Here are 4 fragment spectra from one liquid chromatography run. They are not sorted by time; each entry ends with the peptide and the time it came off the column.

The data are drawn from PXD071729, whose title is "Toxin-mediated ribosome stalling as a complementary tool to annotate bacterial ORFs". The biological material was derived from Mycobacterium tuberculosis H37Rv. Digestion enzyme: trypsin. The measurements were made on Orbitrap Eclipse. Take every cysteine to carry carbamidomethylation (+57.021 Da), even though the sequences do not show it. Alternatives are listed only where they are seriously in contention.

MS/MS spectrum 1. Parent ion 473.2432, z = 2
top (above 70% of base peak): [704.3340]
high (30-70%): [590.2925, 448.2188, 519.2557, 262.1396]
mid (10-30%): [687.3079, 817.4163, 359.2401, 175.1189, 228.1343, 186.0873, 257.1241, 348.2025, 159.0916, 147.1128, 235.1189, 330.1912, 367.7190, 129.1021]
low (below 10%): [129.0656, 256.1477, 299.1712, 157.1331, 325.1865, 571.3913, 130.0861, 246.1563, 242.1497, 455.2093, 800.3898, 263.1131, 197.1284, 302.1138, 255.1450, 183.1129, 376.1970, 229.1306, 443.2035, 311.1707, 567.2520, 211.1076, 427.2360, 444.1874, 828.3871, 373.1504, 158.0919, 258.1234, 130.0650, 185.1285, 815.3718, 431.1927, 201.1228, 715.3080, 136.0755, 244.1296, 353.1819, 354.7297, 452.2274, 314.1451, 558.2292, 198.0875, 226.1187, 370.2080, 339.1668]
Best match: GALNAAWDK
Match probability: 0.99
Runners-up: none found
Peak annotations: b2 at 129.0656; y1-H2O at 129.1021; y1-NH3 at 130.0861; y1 at 147.1128; int. AL-CO at 157.1331; int. NA-CO at 158.0919; imm(W) at 159.0916; int. AL at 185.1285; int. NA at 186.0873; int. LN at 228.1343; b3 at 242.1497; y2-H2O at 244.1296; int. NAA at 257.1241; int. AW at 258.1234; y2 at 262.1396; int. ALN at 299.1712; int. WD at 302.1138; b4-NH3 at 339.1668; int. ALNA at 370.2080; int. AWD at 373.1504; y3-NH3 at 431.1927; int. NAAW at 443.2035; int. AAWD at 444.1874; y3 at 448.2188; y4 at 519.2557; y5 at 590.2925; y6-NH3 at 687.3079; y6 at 704.3340; y7-NH3 at 800.3898; y7 at 817.4163
RT: 55.6 min

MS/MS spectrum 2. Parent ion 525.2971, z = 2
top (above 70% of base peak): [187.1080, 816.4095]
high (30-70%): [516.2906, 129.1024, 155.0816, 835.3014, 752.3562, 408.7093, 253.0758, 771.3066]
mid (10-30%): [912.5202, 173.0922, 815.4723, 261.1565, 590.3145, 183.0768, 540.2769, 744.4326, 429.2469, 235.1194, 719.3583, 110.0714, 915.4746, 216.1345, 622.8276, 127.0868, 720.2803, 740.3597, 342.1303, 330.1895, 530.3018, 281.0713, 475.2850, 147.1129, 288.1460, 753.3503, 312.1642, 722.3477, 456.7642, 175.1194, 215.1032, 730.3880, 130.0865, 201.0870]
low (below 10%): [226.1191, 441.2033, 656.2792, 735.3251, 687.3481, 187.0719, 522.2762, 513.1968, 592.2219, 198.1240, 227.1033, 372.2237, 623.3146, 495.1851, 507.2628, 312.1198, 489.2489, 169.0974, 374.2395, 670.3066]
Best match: HPATIGGGIAR
Match probability: 0.99
Runners-up: none found
Peak annotations: imm(H) at 110.0714; y1 at 175.1194; b2 at 235.1194; b3-H2O at 288.1460; y10 2+ at 456.7642; parent-H2O 2+ at 516.2906; y6 at 530.3018; y8 at 744.4326; y9 at 815.4723; y10 at 912.5202
Apparently also in the isolation window: EAEGGSKVPEDTLNK/3 at m/z 525.26, with y1 at 147.1129; b2 at 201.0870; y2 at 261.1565; y3 at 374.2395; y4 at 475.2850; y5 at 590.3145; y6 at 719.3583; y7 at 816.4095; y8 at 915.4746
RT: 36.1 min

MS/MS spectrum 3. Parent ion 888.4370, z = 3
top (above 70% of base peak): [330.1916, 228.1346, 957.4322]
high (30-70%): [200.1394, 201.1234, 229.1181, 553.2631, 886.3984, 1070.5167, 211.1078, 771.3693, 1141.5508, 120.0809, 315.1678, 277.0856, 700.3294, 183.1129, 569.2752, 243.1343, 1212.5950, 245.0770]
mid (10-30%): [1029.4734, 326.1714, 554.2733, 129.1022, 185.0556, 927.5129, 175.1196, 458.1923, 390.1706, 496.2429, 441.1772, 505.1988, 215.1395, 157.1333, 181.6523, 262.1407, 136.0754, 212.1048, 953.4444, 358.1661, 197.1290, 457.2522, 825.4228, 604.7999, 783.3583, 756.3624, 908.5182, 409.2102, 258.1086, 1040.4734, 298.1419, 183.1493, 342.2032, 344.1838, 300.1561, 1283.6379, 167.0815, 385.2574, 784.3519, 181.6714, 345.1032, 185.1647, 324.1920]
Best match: NLSPNGGDKPTGELAAAIADAFGSFDK
Match probability: 0.99
Runners-up: none found
Peak annotations: imm(F) at 120.0809; y1-H2O at 129.1022; int. LS-H2O at 183.1129; a2 at 200.1394; int. LS at 201.1234; b2-NH3 at 211.1078; int. PN at 212.1048; int. EL-CO at 215.1395; b2 at 228.1346; int. EL at 243.1343; int. ADA at 258.1086; y2 at 262.1407; b3-NH3 at 298.1419; int. GEL at 300.1561; b3 at 315.1678; y3 at 409.2102; int. PNGGD at 441.1772; y4 at 496.2429; y5 at 553.2631; y6 at 700.3294; y7 at 771.3693; y8 at 886.3984; y9 at 957.4322; y10 at 1070.5167; y11 at 1141.5508; y12 at 1212.5950; y13 at 1283.6379
RT: 118.4 min

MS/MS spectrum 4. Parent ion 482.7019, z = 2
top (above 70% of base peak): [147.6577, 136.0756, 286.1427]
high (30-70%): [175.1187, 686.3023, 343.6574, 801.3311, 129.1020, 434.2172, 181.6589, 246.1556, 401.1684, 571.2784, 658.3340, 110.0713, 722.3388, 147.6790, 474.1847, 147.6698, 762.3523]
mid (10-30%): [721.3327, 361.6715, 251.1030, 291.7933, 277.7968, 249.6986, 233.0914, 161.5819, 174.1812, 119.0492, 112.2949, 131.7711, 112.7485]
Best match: YDDHCVR
Match probability: 0.99
Runners-up: none found
Peak annotations: imm(H) at 110.0713; imm(Y) at 136.0756; y1 at 175.1187; a2 at 251.1030; y4 2+ at 286.1427; y5 2+ at 343.6574; y6 2+ at 401.1684; y3 at 434.2172; parent-NH3 2+ at 474.1847; y4 at 571.2784; y5 at 686.3023; y6 at 801.3311
RT: 20.3 min